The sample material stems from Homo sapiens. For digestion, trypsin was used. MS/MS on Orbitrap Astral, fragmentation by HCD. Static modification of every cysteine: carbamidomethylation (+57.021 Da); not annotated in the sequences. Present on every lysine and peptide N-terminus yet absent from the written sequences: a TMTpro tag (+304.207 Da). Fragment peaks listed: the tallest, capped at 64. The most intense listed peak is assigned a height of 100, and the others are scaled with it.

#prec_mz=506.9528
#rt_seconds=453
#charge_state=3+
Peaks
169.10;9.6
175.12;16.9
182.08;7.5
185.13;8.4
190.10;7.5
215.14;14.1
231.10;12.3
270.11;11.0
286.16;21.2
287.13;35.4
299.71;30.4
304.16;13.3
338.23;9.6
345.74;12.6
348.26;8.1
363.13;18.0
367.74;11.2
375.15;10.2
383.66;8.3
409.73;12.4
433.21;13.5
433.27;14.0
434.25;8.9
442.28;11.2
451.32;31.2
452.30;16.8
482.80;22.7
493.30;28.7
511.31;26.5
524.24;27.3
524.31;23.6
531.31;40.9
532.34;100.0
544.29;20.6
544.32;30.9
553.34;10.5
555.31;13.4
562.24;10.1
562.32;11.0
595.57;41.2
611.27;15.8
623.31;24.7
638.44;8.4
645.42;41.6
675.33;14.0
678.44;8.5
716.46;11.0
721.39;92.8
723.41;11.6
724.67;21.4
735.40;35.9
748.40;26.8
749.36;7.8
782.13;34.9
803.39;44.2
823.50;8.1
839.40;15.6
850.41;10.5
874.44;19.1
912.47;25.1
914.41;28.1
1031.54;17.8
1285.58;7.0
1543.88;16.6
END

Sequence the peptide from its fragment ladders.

A precursor at m/z 506.9528 with charge 3+ means a neutral mass of 1517.837 Da.

The y ladder begins at 19.018 (water plus a proton) and is read from the C-terminus:
y1 175.12: +156.10 = R
y2 304.16: +129.04 = E
y3 433.21: +129.05 = E
y4 562.24: +129.03 = E
y5 675.33: +113.09 = L/I
y6 803.39: +128.06 = Q
y7 874.44: +71.05 = A
Delta mass, final y ion to intact peptide (MH+): 644.40 = an unread stretch

b-ion series, N-terminus onward, starting at 1.007 (a proton):
b? 433.27: +432.26 = a gap consistent with Q, or A + G, after taking off the terminal +304.21
b? 532.34: +99.07 = V
b? 645.42: +113.08 = L/I
b? 716.46: +71.04 = A

Reading, N- to C-terminus: [gap 432.26]VLAQLEEER (unresolved stretches are given as masses). I and L are not distinguished.

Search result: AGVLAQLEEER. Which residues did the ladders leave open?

- (tmtpro)-AG: calculated 432.266, observed 432.26
The whole peptide comes to 1517.837 Da, against 1517.837 measured.

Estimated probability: 99%
Assigned peaks: y1 175.12; y2 304.16; y3 433.21; y4 562.24; y5 675.33; y6 803.39; y7 874.44; b2 433.27; b3 532.34; b4 645.42; b5 716.46; y2-17 287.13; a1 348.26